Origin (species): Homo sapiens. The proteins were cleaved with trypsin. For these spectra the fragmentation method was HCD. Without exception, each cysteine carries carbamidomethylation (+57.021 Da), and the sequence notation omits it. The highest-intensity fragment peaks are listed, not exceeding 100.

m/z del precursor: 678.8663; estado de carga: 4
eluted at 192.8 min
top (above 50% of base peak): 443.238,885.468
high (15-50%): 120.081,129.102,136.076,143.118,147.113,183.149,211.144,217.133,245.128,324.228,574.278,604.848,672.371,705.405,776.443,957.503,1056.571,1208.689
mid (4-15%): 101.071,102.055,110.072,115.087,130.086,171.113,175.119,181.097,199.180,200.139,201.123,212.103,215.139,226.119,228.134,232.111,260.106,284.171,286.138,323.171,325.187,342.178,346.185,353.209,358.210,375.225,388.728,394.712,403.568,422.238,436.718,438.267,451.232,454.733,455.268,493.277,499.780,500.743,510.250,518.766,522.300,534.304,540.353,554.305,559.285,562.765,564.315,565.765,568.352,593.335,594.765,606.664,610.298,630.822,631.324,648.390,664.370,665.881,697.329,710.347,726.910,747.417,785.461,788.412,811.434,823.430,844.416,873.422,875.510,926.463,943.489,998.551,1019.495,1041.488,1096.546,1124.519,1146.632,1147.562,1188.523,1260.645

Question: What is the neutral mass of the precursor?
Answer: 2711.436 Da, i.e. (m/z − 1.00728) × 4.

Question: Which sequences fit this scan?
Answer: FPIDHSPPQQLPFPLLPPHHIER
Estimated confidence: 99%

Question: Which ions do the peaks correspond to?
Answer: 175.119 is y(1) | 554.305 is y(4) | 346.185 is y(5)(2+) | 788.412 is y(6) | 394.712 is y(6)(2+) | 885.468 is y(7) | 443.238 is y(7)(2+) | 998.551 is y(8) | 499.780 is y(8)(2+) | 1208.689 is y(10) | 604.848 is y(10)(2+) | 403.568 is y(10)(3+) | 726.910 is y(12)(2+) | 245.128 is b(2) | 358.210 is b(3) | 610.298 is b(5) | 697.329 is b(6) | 1019.495 is b(9) | 510.250 is b(9)(2+) | 1147.562 is b(10) | 574.278 is b(10)(2+) | 1260.645 is b(11) | 630.822 is b(11)(2+) | 873.422 is b(8)-H2O | 565.765 is b(10)-NH3(2+) | 217.133 is a(2) | 183.149 is internal-PI-CO | 211.144 is internal-PI | 226.119 is internal-PQ | 323.171 is internal-PPQ | 324.228 is internal-PLL | 451.232 is internal-PPQQ | 455.268 is internal-LPFP | 564.315 is internal-PPQQL | 568.352 is internal-PFPLL | 101.071 is imm. Q | 102.055 is imm. E | 110.072 is imm. H | 120.081 is imm. F | 631.324 is b(11)(2+) iso1

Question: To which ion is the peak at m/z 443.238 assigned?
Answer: m/z 443.238 represents y(7)(2+), namely the last 7 residues (PPHHIER), charge 2+.

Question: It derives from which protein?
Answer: Spermatogenesis-associated protein 31D1 (SPATA31D1, Q6ZQQ2), residues 233 to 255; the same sequence is also encoded elsewhere (other genes: 2).

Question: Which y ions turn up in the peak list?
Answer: y1, y4, y5, y6, y7, y8, y10 and y12.